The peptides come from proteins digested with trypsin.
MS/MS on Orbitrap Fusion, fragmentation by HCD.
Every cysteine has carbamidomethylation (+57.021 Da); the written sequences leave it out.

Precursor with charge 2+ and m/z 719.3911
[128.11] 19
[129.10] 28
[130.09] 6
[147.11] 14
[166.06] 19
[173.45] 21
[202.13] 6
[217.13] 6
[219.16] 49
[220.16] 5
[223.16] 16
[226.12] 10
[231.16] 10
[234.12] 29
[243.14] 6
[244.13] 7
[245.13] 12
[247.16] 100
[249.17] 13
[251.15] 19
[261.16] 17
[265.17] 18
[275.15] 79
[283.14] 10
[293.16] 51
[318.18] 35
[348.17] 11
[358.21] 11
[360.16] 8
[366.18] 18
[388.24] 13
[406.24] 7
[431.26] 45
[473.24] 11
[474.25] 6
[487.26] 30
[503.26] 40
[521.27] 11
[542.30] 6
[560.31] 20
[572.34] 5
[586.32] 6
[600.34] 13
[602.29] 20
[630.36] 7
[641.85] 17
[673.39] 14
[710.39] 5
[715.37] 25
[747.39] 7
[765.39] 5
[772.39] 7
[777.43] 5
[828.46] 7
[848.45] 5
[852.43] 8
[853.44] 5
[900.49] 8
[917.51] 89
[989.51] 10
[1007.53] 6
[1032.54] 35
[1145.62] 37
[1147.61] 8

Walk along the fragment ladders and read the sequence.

Precursor: m/z 719.3911; charge: 2+; neutral mass: 1436.768 Da.

y series read C-terminus first; origin at water plus a proton (19.018):
y1 147.11: +128.09 = K
y2 261.16: +114.05 = N
y3 318.18: +57.02 = G
y4 431.26: +113.08 = L/I
y5 560.31: +129.05 = E
y6 673.39: +113.08 = L/I
y8 917.51: +244.12 = a gap that fits F + P, or L/I + M (order open)
y9 1032.54: +115.03 = D
y10 1145.62: +113.08 = L/I
Delta mass, final y ion to intact peptide (MH+): 292.15 = an open gap

b series | from N-terminus | start H+ (1.007):
b? 293.16: +292.15 = an open gap
b? 406.24: +113.08 = L/I
b? 521.27: +115.03 = D
b? 765.39: +244.12 = a gap that fits F + P, or L/I + M (order open)
b? 1007.53: +242.14 = a gap that fits E + L/I, or K + N (order open)

These singly charged ions give only part of the sequence: (292.15 Da)LD(244.12 Da)LELGNK. Read L as L or I.

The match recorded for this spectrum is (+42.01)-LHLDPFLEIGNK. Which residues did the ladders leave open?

Gap 292.15 -> (+42.01)-LH (292.154)
Gap 244.12 -> PF (244.121)
Its calculated mass is 1436.766 Da, and the precursor gives 1436.768.

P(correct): 85%
Peak assignments: 128.11 a1 | 129.10 y1-H2O | 130.09 y1-NH3 | 147.11 y1 | 217.13 int PF-CO | 223.16 int HL-CO | 243.14 int LE | 244.13 y2-NH3 | 245.13 int PF | 251.15 int HL | 261.16 y2 | 265.17 a2 | 275.15 b2-H2O | 293.16 b2 | 318.18 y3 | 358.21 int PFL | 360.16 int DPF | 366.18 int HLD | 388.24 b3-H2O | 406.24 b3 | 431.26 y4 | 473.24 int LDPF | 487.26 int PFLE | 503.26 b4-H2O | 521.27 b4 | 560.31 y5 | 600.34 int PFLEI | 641.85 y11^2 | 673.39 y6 | 710.39 parent-H2O^2 | 747.39 b6-H2O | 765.39 b6 | 900.49 y8-NH3 | 917.51 y8 | 989.51 b8-H2O | 1007.53 b8 | 1032.54 y9 | 1145.62 y10